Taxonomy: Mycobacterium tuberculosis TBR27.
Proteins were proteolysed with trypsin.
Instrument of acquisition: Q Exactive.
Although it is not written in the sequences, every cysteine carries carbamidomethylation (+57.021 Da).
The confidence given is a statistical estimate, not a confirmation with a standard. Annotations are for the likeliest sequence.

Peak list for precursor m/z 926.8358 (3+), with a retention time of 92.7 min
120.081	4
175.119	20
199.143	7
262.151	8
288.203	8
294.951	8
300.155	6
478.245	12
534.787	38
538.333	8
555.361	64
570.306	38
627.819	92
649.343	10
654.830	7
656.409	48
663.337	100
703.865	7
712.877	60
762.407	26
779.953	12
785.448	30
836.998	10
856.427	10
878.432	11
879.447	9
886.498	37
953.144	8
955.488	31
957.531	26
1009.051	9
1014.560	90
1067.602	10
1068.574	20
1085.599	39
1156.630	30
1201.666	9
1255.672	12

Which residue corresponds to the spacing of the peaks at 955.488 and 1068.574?
A difference of 113.086 is observed; it matches leucine or isoleucine (L/I), residue mass 113.084.

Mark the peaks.
175.119: y1; 288.203: y2; 555.361: y5; 656.409: y6; 785.448: y7; 886.498: y8; 957.531: y9; 1014.560: y10; 1085.599: y11; 1156.630: y12; 955.488: b9; 478.245: b9 2+; 1068.574: b10; 534.787: b10 2+; 570.306: b11 2+; 627.819: b12 2+; 663.337: b13 2+; 712.877: b14 2+; 762.407: b15 2+; 538.333: y5-NH3; 654.830: b13-NH3 2+; 703.865: b14-H2O 2+; 199.143: int(VV); 300.155: int(LAD)

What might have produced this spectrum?
* RPDGTTLDVLADAVVVAAGATETPGLLR, probability 0.99

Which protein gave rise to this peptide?
Uncharacterized GMC-type oxidoreductase Rv0492c (Rv0492c, P9WMV7), residues 362 to 389.